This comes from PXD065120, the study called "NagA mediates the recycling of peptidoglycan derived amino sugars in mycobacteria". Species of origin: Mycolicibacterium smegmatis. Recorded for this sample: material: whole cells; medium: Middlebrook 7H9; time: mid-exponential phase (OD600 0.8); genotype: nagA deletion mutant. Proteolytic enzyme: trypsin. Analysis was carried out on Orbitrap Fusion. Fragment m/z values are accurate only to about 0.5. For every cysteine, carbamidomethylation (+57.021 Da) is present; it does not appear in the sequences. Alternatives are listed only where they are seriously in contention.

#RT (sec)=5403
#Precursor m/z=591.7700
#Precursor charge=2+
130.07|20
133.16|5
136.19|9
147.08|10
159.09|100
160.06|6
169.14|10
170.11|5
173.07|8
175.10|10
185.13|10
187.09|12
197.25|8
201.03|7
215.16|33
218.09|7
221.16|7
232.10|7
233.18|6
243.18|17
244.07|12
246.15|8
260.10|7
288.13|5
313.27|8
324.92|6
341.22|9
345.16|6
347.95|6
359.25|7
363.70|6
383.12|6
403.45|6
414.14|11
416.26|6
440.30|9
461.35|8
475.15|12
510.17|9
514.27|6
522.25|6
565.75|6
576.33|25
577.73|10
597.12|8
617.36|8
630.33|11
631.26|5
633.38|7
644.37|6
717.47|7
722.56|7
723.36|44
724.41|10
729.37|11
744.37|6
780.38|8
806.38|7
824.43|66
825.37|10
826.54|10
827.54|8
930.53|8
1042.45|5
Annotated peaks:
mz,ion
159.09,W immonium
824.43,y7
723.36,y6
215.16,y2-NH3
576.33,y5
475.15,y4
825.37,y7 13C
724.41,y6 13C
175.10,y1
341.22,b3-H2O
173.07,b2
359.25,b3
232.10,y2
806.38,y7-H2O
Candidate: DGWTFTGWGR 0.99
PTMs: none | Monoisotopic mass: 1181.5254 Da | Intensity explained: 46% | Bond coverage: 7 of 9 | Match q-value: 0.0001 | Measured neutral mass: 1181.525 Da | Residues whose order the peaks leave open: D1-G2, G7-W8